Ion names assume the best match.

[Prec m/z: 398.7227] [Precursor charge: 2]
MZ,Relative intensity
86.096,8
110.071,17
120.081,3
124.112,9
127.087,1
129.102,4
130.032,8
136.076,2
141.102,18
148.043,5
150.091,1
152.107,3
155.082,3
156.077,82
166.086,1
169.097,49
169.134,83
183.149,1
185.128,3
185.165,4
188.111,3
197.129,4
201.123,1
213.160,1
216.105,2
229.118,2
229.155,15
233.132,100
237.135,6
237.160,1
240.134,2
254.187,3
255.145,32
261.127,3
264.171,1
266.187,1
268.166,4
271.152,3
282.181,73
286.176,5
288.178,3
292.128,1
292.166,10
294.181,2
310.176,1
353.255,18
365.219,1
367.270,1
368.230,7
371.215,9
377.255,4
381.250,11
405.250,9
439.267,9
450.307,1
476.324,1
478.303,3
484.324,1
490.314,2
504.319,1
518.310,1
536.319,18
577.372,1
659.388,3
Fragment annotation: y1 +H at 156.077, y2 +V at 255.145, y3 +L at 368.230, y4 +A at 439.267, y5 +P at 536.319, b2 +M(ox)L at 261.127, y2-H2O at 237.135, b2-CH4SO at 197.129, b3-CH4SO at 294.181, b4-CH4SO at 365.219, b5-CH4SO at 478.303, b6-CH4SO at 577.372, a2 at 233.132, internal PA-CO at 141.102, internal PA at 169.097, internal AL at 185.128, internal LV-CO at 185.165, internal LV at 213.160, internal LPA at 282.181, internal PALV at 381.250, imm L/I at 86.096, imm H at 110.071
Assignment: M(ox)LPALVH, probability 99%
Mods: oxidation on M1; Molecular formula: C36H61N9O9S; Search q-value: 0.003; Protein: RNA helicase (ddx-17, Q9XUW5); Position in protein: 184-190; Species: Caenorhabditis elegans; Termini: one end was not made by the enzyme; Order not fixed by the main ion series: M1-L2

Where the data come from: The material is from Caenorhabditis elegans. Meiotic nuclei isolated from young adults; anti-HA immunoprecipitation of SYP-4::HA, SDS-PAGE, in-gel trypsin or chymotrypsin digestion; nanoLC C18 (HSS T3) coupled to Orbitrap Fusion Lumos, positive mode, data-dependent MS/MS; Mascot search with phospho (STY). Sample conditions: strain: syp-4::ha(ie29); gfp::cosa-1(meIs8); genotype: HA-tagged SYP-4, GFP-tagged COSA-1; material: meiotic nuclei from germline; time: young adult (48 hours after L1); medium: peptone-enriched nematode growth medium with E. coli OP50; treatment: bait: anti-HA antibody (SYP-4::HA); extract: anti-HA immunoprecipitation, in-gel digestion. Enzyme used for proteolysis: chymotrypsin.